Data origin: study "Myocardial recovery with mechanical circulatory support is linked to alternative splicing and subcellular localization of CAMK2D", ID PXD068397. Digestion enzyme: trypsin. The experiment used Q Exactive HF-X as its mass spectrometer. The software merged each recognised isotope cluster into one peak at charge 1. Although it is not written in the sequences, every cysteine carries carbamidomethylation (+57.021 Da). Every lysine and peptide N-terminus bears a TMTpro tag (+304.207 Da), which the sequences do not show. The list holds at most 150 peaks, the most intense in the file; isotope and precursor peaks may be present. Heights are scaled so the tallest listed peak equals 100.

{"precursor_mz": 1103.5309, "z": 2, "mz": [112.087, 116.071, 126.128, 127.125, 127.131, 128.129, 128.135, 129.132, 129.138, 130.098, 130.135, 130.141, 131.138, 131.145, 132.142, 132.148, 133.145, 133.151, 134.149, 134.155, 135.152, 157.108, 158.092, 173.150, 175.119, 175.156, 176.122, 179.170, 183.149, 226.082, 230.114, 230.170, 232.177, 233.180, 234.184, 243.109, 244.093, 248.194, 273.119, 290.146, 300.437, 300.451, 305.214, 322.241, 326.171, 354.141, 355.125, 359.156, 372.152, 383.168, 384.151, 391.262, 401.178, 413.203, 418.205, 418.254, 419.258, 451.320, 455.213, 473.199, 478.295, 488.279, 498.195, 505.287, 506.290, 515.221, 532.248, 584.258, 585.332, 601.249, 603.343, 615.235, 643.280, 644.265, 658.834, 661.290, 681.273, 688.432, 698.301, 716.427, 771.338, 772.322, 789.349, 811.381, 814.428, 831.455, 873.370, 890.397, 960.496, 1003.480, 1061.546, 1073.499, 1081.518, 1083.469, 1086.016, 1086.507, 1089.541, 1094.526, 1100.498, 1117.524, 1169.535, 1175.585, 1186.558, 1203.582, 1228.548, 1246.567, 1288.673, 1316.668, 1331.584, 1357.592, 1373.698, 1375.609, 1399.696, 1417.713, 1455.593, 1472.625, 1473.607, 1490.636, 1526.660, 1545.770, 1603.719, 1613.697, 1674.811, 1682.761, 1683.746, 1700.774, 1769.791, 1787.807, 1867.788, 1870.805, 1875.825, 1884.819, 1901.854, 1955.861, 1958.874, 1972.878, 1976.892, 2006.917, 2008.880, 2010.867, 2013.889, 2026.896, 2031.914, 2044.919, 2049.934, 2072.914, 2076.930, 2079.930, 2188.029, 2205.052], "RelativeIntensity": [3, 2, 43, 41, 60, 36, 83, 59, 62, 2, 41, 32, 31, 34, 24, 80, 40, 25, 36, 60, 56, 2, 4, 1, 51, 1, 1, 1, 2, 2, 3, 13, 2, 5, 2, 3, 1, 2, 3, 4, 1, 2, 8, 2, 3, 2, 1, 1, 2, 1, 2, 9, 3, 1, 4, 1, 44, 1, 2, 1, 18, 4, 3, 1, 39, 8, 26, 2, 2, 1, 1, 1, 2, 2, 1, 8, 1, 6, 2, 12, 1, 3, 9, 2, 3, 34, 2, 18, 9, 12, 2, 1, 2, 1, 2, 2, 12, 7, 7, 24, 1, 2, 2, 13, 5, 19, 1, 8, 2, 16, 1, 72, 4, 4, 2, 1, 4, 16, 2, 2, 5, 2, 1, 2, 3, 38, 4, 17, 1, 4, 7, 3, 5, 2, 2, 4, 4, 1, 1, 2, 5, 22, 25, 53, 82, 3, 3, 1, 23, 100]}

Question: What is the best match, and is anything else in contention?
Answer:
  NSPLDEENLTQENQDR | 0.99

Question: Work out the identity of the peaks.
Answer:
imm(R-NH3): 112.09
tag reporter: 126.13
tag reporter: 127.13
tag reporter: 127.13
tag reporter: 128.13
tag reporter: 128.14
tag reporter: 129.13
tag reporter: 129.14
tag reporter: 130.14
tag reporter: 130.14
tag reporter: 131.14
tag reporter: 131.15
tag reporter: 132.14
tag reporter: 132.15
tag reporter: 133.15
tag reporter: 133.15
tag reporter: 134.15
tag reporter: 134.16
tag reporter: 135.15
y1-H2O: 157.11
y1-NH3: 158.09
y1: 175.12
y1 M+1: 176.12
int. EN-H2O: 226.08
int. TQ: 230.11
int. NQ: 243.11
int. EN: 244.09
y2-NH3: 273.12
y2: 290.15
intact tag: 305.21
int. PLD: 326.17
int. QEN-H2O: 354.14
int. TQE: 359.16
int. QEN: 372.15
a1: 391.26
y3-NH3: 401.18
int. SPLD: 413.20
y3: 418.21
b1: 419.26
int. PLDE: 455.21
int. TQEN: 473.20
a2: 478.30
b2-H2O: 488.28
b2: 506.29
y4-NH3: 515.22
y4: 532.25
int. PLDEE: 584.26
b3-H2O: 585.33
b3: 603.34
y5-H2O: 643.28
y5-NH3: 644.27
y5: 661.29
a4: 688.43
int. PLDEEN: 698.30
b4: 716.43
y6-H2O: 771.34
y6-NH3: 772.32
y6: 789.35
b5-NH3: 814.43
b5: 831.46
y7-NH3: 873.37
y7: 890.40
b6: 960.50
y8: 1003.48
a7: 1061.55
b7: 1089.54
parent-H2O 2+: 1094.53
y9-NH3: 1100.50
y9: 1117.52
a8: 1175.59
b8-NH3: 1186.56
b8: 1203.58
y10-H2O: 1228.55
y10: 1246.57
a9: 1288.67
b9: 1316.67
y11-H2O: 1357.59
y11: 1375.61
b10-H2O: 1399.70
b10: 1417.71
y12-H2O: 1472.63
y12-NH3: 1473.61
y12: 1490.64
b11: 1545.77
y13: 1603.72
b12: 1674.81
y14-H2O: 1682.76
y14-NH3: 1683.75
y14: 1700.77
y15-H2O: 1769.79
y15: 1787.81

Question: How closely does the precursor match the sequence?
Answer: Calc. m/z 1103.5308, error +0.1 ppm.

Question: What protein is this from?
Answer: Alpha-1-antichymotrypsin (SERPINA3, P01011), residues 26 to 41.

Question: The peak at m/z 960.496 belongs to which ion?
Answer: m/z 960.496 = b6; the first 6 residues (NSPLDE), charge 1+.

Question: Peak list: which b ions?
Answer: b1, b2, b3, b4, b5, b6, b7, b8, b9, b10, b11 and b12.